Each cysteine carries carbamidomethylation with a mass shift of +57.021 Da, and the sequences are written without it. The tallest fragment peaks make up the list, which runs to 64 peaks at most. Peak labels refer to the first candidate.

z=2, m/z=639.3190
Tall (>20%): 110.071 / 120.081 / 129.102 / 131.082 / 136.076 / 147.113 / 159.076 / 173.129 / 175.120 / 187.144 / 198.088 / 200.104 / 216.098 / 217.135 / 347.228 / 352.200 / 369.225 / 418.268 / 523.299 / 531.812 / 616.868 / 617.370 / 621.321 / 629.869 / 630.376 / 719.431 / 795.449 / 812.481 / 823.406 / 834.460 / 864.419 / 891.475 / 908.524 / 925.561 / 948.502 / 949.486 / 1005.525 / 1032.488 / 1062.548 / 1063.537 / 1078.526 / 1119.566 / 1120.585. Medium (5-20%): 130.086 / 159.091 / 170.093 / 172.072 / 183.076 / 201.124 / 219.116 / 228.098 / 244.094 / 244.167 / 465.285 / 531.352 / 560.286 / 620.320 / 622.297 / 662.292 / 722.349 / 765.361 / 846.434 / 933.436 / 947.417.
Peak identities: 147.113 -> y1 +K, 347.228 -> y3 +SL, 418.268 -> y4 +A, 531.352 -> y5 +L, 719.431 -> y7 +ST, 834.460 -> y8 +D, 891.475 -> y9 +G, 948.502 -> y10 +G, 1005.525 -> y11 +G, 1062.548 -> y12 +G, 1119.566 -> y13 +G, 560.286 -> y13 2+, 159.076 -> b2 +TG, 216.098 -> b3 +G, 129.102 -> y1-H2O, 130.086 -> y1-NH3, 198.088 -> b3-H2O, 131.082 -> a2, 172.072 -> int GGG
Possible peptides:
* TGGGGGGDSTLASLK (prob. 0.99)
Formula: C51H88N16O22 | Calculated mass: 1276.6259 Da | Error: -1.9 ppm | Share of listed intensity explained: 38% | Bonds covered: 11 of 14 | Species: Scophthalmus maximus

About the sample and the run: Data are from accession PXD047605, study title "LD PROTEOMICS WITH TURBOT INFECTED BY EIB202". Sample: Scophthalmus maximus. Sample details: material: liver lipid droplets; time: 48 hours post-injection; treatment: PBS injection (control). Digest: trypsin. Tandem mass spectra were obtained on Q Exactive HF by means of HCD fragmentation.